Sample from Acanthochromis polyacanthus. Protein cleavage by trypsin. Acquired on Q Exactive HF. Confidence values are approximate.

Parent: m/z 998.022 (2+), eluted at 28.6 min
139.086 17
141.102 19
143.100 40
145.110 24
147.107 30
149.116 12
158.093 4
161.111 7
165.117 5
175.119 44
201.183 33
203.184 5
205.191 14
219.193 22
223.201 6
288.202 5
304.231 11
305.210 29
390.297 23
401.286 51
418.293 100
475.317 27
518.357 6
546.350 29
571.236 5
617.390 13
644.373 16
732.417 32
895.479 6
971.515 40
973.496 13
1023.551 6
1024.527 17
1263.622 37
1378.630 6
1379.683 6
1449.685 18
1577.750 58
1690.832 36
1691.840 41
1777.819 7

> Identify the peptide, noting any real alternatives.
[+304.2054]-IGAADYQ[+0.9840]PTEQDILR (0.99)

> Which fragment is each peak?
158.093 = y1-17, 175.119 = y1, 288.202 = y2, 305.210 = intact tag, 390.297 = a1, 401.286 = y3, 418.293 = b1, 475.317 = b2, 518.357 = a3, 546.350 = b3, 571.236 = internal PTEQD, 617.390 = b4, 644.373 = y5, 732.417 = b5, 895.479 = b6, 971.515 = y8, 1024.527 = b7, 1263.622 = y10, 1378.630 = y11, 1449.685 = y12, 1577.750 = y14

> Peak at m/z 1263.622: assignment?
Identity of m/z 1263.622: y10 - the last 10 residues (YQPTEQDILR), charge 1+.